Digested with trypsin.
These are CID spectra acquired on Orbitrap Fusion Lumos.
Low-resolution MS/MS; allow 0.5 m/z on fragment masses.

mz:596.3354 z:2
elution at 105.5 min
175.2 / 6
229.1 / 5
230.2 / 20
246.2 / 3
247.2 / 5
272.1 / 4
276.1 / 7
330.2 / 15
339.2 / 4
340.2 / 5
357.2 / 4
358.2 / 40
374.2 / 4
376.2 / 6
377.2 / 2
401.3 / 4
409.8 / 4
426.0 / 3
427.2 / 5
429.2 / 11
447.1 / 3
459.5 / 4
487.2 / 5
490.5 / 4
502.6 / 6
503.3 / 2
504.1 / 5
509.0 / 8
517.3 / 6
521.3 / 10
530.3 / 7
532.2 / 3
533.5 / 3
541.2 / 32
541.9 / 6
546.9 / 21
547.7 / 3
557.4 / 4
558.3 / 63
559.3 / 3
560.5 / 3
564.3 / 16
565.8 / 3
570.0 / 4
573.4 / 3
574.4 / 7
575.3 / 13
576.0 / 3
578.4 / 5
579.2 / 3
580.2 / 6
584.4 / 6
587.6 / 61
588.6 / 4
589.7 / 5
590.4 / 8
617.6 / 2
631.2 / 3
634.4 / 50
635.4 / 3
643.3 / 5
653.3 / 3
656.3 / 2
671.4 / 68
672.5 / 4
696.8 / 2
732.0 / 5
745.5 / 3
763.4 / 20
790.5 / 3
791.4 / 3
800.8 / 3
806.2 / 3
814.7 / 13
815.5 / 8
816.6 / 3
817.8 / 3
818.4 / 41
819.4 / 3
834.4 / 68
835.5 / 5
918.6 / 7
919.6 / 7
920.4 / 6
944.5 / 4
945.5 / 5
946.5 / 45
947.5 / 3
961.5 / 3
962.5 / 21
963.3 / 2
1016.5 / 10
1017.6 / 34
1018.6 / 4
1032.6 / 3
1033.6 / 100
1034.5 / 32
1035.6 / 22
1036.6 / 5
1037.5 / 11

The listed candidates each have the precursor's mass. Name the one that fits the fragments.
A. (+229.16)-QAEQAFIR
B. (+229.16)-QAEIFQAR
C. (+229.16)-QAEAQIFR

Answer: B
Counting the matched b and y ions gives 8 for A, 14 for B and 8 for C.

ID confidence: 0.99
Assigned peaks:
y1: 175.2
y2-NH3: 229.1
y2: 246.2
a1: 330.2
y3-NH3: 357.2
b1: 358.2
y3: 374.2
a2: 401.3
b2: 429.2
y4: 521.3
a3: 530.3
b3-NH3: 541.2
b3: 558.3
b3 isotope: 559.3
precursor-H2O++: 587.6
y5: 634.4
y5 isotope: 635.4
b4-H2O: 653.3
b4: 671.4
b4 isotope: 672.5
y6: 763.4
b5: 818.4
b5 isotope: 819.4
y7: 834.4
y7 isotope: 835.5
b6: 946.5
b6 isotope: 947.5
b7: 1017.6
b7 isotope: 1018.6